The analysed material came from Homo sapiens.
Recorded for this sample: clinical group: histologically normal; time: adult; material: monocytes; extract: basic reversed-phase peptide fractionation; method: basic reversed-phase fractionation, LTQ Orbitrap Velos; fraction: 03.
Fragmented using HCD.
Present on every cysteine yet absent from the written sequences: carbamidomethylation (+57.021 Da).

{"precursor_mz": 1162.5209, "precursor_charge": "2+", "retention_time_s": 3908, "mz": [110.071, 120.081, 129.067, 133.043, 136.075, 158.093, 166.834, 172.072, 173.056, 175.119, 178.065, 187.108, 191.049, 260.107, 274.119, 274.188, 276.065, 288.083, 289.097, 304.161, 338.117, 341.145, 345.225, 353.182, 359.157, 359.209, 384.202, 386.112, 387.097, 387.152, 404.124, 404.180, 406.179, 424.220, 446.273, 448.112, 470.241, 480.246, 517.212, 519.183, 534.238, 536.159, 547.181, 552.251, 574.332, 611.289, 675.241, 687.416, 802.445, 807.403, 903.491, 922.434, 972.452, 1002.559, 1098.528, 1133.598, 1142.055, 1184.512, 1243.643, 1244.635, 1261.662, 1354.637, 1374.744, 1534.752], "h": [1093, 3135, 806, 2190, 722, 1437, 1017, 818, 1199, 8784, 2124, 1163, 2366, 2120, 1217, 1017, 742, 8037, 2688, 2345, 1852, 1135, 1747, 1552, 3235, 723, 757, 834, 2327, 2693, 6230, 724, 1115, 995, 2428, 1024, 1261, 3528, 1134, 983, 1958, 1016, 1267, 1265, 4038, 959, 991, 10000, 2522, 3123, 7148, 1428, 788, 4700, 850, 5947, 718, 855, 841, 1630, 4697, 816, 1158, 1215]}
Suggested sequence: N(deam)GDVCQDCIQMVTDIQTAVR [very high]
PTMs: deamidation on N1 | Chemical formula: C92H154N28O36S3 | Share of listed intensity explained: 64% | Bonds covered: 17 of 19 | Protein's organism: Homo sapiens | Observed mass: 2323.027 Da | Residues the ladder does not order: N1-G2, D7-C8
Fragment matches: 175.12 y1 +R, 274.19 y2 +V, 345.23 y3 +A, 446.27 y4 +T, 574.33 y5 +Q, 687.42 y6 +I, 802.45 y7 +D, 903.49 y8 +T, 1002.56 y9 +V, 1133.60 y10 +M, 1261.66 y11 +Q, 1374.74 y12 +I, 173.06 b2 +N(deam)G, 288.08 b3 +D, 387.15 b4 +V, 547.18 b5 +C, 675.24 b6 +Q, 158.09 y1-NH3, 1243.64 y11-H2O, 1244.64 y11-NH3, 359.16 a4, 260.11 internal-VC, 276.07 internal-DC, 289.10 internal-CQ, 404.12 internal-CQD, 517.21 internal-QDCI, 133.04 imm(C(cam))